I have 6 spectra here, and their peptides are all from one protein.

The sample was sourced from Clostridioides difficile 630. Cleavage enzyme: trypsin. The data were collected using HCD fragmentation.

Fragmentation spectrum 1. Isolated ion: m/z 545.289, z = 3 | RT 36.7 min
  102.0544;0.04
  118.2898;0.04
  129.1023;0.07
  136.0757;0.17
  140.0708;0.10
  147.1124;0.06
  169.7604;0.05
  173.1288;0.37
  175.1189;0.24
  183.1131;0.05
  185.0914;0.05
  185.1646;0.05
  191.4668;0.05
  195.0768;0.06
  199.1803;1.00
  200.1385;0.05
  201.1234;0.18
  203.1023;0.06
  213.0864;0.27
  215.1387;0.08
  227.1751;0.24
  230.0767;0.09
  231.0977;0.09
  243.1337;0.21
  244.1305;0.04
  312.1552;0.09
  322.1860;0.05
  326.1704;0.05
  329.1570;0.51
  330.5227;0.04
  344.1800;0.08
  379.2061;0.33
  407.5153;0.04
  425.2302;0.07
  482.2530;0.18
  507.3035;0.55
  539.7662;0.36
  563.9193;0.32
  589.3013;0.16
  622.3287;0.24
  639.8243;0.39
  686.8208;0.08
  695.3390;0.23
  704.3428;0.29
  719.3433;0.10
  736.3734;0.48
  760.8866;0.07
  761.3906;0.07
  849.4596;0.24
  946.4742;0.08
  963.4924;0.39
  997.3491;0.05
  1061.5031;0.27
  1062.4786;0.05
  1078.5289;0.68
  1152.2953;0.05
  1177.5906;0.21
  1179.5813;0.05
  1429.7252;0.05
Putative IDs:
1) ILETVDNLNDKGFR - 0.99
Identified fragments: 102.0544 [immonium E] | 173.1288 [TV-CO internal] | 175.1189 [y1] | 183.1131 [TV-H2O internal] | 199.1803 [a2] | 201.1234 [TV internal] | 203.1023 [ET-CO internal] | 213.0864 [ET-H2O internal] | 215.1387 [LE-CO internal] | 227.1751 [b2] | 230.0767 [DN internal] | 231.0977 [ET internal] | 243.1337 [LE internal] | 244.1305 [DK internal] | 322.1860 [y2] | 326.1704 [LET-H2O internal] | 344.1800 [LET internal] | 379.2061 [y3] | 425.2302 [y7++] | 482.2530 [y8++] | 507.3035 [y4] | 539.7662 [y9++] | 589.3013 [y10++] | 622.3287 [y5] | 639.8243 [y11++] | 695.3390 [y12-H2O++] | 704.3428 [y12++] | 719.3433 [y6-NH3] | 736.3734 [y6] | 760.8866 [y13++] | 761.3906 [y13++ iso1] | 849.4596 [y7] | 946.4742 [y8-NH3] | 963.4924 [y8] | 1061.5031 [y9-NH3] | 1078.5289 [y9] | 1177.5906 [y10]

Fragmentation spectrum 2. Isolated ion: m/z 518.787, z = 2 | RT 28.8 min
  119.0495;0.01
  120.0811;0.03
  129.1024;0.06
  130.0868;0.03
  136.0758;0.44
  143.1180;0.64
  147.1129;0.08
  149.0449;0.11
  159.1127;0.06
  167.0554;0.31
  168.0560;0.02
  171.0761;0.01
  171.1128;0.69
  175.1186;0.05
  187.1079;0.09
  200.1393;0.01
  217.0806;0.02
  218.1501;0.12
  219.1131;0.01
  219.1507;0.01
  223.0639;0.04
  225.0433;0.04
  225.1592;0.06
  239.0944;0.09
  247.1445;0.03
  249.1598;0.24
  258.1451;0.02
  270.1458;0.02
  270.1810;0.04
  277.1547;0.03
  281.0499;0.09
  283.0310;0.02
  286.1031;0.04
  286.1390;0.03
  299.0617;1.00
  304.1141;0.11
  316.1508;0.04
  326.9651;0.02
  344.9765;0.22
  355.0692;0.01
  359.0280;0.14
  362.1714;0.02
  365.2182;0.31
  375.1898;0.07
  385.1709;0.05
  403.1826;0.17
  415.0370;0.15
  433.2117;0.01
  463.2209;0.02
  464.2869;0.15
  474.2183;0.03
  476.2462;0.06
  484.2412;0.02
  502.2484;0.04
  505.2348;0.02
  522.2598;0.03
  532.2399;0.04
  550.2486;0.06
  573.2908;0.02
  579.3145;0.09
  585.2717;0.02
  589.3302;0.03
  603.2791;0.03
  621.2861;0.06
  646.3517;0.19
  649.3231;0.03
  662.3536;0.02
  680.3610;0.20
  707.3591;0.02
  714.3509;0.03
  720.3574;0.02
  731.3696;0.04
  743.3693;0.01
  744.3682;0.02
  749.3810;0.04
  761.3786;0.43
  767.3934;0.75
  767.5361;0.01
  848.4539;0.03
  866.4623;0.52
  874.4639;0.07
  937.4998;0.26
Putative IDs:
1) VAVSTDVFAK - 0.99
Identified fragments: 120.0811 [immonium F] | 129.1024 [y1-H2O] | 130.0868 [y1-NH3] | 143.1180 [a2] | 147.1129 [y1] | 159.1127 [VS-CO internal] | 171.1128 [b2] | 187.1079 [VS internal] | 200.1393 [y2-H2O] | 217.0806 [TD internal] | 218.1501 [y2] | 219.1131 [FA internal] | 219.1507 [VF-CO internal] | 247.1445 [VF internal] | 258.1451 [AVS internal] | 270.1810 [b3] | 286.1031 [STD-H2O internal] | 304.1141 [STD internal] | 316.1508 [TDV internal] | 362.1714 [DVF internal] | 365.2182 [y3] | 403.1826 [VSTD internal] | 433.2117 [DVFA internal] | 463.2209 [TDVF internal] | 464.2869 [y4] | 573.2908 [b6] | 579.3145 [y5] | 662.3536 [y6-H2O] | 680.3610 [y6] | 749.3810 [y7-H2O] | 767.3934 [y7] | 848.4539 [y8-H2O] | 866.4623 [y8] | 937.4998 [y9]

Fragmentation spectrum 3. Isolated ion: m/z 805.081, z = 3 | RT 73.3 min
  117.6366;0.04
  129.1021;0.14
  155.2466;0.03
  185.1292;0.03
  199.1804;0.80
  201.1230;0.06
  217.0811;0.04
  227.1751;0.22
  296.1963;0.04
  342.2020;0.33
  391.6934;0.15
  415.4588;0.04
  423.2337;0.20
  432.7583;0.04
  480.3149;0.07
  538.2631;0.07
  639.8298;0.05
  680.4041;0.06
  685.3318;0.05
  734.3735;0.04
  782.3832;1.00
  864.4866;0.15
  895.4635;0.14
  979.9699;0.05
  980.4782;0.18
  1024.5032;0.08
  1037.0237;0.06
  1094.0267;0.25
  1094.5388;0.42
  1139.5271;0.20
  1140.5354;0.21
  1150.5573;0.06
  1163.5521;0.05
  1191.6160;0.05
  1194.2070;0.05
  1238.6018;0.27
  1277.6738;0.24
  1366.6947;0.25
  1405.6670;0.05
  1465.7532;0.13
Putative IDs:
1) LIDLSENYVKVDEIPFDFTR - 0.99
Identified fragments: 199.1804 [a2] | 201.1230 [LS internal] | 217.0811 [SE internal] | 227.1751 [b2] | 342.2020 [b3] | 391.6934 [y6++] | 423.2337 [y3] | 538.2631 [y4] | 685.3318 [y5] | 782.3832 [y6] | 895.4635 [y7] | 979.9699 [y16++] | 1024.5032 [y8] | 1094.0267 [y18++] | 1139.5271 [y9] | 1140.5354 [y9 iso1] | 1150.5573 [y19++] | 1238.6018 [y10] | 1366.6947 [y11] | 1465.7532 [y12]

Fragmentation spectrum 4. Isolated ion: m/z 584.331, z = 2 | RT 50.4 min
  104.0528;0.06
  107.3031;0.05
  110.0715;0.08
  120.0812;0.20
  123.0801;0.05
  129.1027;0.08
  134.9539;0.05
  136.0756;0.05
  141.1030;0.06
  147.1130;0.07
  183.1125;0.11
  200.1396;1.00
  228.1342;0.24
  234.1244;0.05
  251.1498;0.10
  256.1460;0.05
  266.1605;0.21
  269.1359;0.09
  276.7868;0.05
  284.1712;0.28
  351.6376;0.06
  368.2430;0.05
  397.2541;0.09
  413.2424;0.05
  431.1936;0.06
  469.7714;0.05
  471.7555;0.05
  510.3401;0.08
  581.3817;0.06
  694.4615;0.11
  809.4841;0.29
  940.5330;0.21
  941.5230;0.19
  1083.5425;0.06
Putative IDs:
1) NLMDLAIIHK - 0.99
Identified fragments: 104.0528 [immonium M] | 110.0715 [immonium H] | 129.1027 [y1-H2O] | 147.1130 [y1] | 200.1396 [a2] | 228.1342 [b2] | 251.1498 [IH internal] | 266.1605 [y2-H2O] | 284.1712 [y2] | 397.2541 [y3] | 413.2424 [DLAI internal] | 431.1936 [MDLA internal] | 510.3401 [y4] | 581.3817 [y5] | 694.4615 [y6] | 809.4841 [y7] | 940.5330 [y8]

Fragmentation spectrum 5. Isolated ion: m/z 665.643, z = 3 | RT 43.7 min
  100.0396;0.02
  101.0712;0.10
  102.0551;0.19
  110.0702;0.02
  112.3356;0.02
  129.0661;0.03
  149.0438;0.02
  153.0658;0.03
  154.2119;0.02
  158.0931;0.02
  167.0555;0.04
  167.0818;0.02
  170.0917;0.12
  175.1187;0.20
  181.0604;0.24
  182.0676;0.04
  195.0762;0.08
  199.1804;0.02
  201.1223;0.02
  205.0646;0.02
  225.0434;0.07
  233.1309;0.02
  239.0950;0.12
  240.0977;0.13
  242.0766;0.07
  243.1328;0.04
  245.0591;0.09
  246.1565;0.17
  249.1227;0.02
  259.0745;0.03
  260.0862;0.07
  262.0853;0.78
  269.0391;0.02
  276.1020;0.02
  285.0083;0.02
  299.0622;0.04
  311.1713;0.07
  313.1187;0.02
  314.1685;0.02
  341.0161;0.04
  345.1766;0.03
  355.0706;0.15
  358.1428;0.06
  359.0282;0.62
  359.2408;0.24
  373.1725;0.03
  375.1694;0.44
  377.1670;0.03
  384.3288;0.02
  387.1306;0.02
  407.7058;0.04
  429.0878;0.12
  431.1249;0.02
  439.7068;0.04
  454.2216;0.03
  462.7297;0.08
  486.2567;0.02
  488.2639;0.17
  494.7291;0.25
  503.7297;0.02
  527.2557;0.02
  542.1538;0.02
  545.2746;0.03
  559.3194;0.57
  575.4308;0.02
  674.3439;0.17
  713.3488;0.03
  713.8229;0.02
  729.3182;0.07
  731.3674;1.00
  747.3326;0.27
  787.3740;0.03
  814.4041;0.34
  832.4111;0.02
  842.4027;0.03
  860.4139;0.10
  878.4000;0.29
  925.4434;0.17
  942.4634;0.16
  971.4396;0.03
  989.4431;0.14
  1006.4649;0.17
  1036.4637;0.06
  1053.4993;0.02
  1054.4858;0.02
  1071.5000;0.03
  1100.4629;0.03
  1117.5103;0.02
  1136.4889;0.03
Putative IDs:
1) NM[+15.9949]LLGSDLEQM[+15.9949]GDAELAR - 0.99
Identified fragments: 101.0712 [immonium Q] | 102.0551 [immonium E] | 158.0931 [y1-NH3] | 175.1187 [y1] | 205.0646 [M[+15.9949]G internal] | 242.0766 [GSD-H2O internal] | 243.1328 [LE internal] | 245.0591 [b2-NH3] | 246.1565 [y2] | 260.0862 [GSD internal] | 262.0853 [b2] | 276.1020 [QM[+15.9949] internal] | 311.1713 [b3-CH4SO] | 314.1685 [AEL internal] | 358.1428 [b3-NH3] | 359.2408 [y3] | 373.1725 [LGSD internal] | 375.1694 [b3] | 407.7058 [y8-CH4SO++] | 439.7068 [y8++] | 494.7291 [y9-H2O++] | 503.7297 [y9++] | 527.2557 [b5-H2O] | 545.2746 [b5] | 559.3194 [y5] | 674.3439 [y6] | 713.3488 [y7-H2O] | 729.3182 [b7-H2O] | 731.3674 [y7] | 747.3326 [b7] | 814.4041 [y8-CH4SO] | 842.4027 [b8-H2O] | 860.4139 [b8] | 878.4000 [y8] | 942.4634 [y9-CH4SO] | 971.4396 [b9-H2O] | 989.4431 [b9] | 1006.4649 [y9] | 1071.5000 [y10-CH4SO] | 1117.5103 [b10]

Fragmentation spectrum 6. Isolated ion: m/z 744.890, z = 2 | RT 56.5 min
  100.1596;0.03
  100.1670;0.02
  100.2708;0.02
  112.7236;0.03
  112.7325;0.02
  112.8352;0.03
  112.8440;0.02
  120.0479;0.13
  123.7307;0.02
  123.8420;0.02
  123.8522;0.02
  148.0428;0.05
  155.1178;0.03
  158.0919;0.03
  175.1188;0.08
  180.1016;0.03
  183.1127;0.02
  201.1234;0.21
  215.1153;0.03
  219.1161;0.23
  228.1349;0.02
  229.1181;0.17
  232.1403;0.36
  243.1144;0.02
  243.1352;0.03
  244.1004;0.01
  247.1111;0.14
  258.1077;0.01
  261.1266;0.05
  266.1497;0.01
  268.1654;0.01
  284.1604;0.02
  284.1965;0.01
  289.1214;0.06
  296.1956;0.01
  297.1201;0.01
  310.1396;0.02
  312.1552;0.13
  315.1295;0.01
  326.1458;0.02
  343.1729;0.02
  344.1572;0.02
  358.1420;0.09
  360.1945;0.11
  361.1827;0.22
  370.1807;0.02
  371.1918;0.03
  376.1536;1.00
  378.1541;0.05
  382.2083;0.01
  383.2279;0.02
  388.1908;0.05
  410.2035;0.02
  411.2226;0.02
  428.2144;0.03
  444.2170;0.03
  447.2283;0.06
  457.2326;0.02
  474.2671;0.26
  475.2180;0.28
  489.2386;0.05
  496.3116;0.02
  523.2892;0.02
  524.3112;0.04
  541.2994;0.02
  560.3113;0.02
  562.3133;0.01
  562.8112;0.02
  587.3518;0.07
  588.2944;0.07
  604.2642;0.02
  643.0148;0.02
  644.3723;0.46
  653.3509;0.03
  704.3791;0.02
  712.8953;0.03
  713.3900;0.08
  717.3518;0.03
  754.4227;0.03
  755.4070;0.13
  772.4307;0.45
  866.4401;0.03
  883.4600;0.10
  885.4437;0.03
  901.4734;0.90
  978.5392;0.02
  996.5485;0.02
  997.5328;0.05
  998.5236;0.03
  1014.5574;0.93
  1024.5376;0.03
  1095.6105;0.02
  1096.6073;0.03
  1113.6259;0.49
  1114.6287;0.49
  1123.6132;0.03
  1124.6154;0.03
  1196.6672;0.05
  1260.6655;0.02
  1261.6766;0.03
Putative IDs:
1) DLM[+15.9949]VLEQGIIEGR - 0.99
Identified fragments: 158.0919 [y1-NH3] | 175.1188 [y1] | 201.1234 [a2] | 215.1153 [y2-NH3] | 219.1161 [M[+15.9949]V-CO internal] | 229.1181 [b2] | 232.1403 [y2] | 243.1352 [LE internal] | 247.1111 [M[+15.9949]V internal] | 258.1077 [EQ internal] | 261.1266 [LM[+15.9949] internal] | 284.1965 [GII internal] | 297.1201 [EQG-H2O internal] | 312.1552 [b3-CH4SO] | 315.1295 [EQG internal] | 343.1729 [y3-H2O] | 344.1572 [y3-NH3] | 358.1420 [b3-H2O] | 360.1945 [LM[+15.9949]V internal] | 361.1827 [y3] | 371.1918 [LEQ internal] | 376.1536 [b3] | 411.2226 [b4-CH4SO] | 428.2144 [LEQG internal] | 447.2283 [a4] | 474.2671 [y4] | 475.2180 [b4] | 489.2386 [M[+15.9949]VLE internal] | 524.3112 [b5-CH4SO] | 587.3518 [y5] | 644.3723 [y6] | 653.3509 [b6-CH4SO] | 712.8953 [precursor-CH4SO++] | 717.3518 [b6] | 754.4227 [y7-H2O] | 755.4070 [y7-NH3] | 772.4307 [y7] | 883.4600 [y8-H2O] | 901.4734 [y8] | 996.5485 [y9-H2O] | 997.5328 [y9-NH3] | 1014.5574 [y9] | 1095.6105 [y10-H2O] | 1096.6073 [y10-NH3] | 1113.6259 [y10] | 1114.6287 [y10 iso1] | 1196.6672 [y11-CH4SO] | 1260.6655 [y11]

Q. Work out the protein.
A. Magnesium-transporting ATPase, P-type 1 (mgtA, Q180M0).

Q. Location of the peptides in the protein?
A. NLMDLAIIHK (409-418), LIDLSENYVKVDEIPFDFTR (429-448), ILETVDNLNDKGFR (497-510), NMLLGSDLEQMGDAELAR (588-605), VAVSTDVFAK (606-615), DLMVLEQGIIEGR (676-688).

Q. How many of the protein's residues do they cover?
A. 85 of 921 residues covered (9%).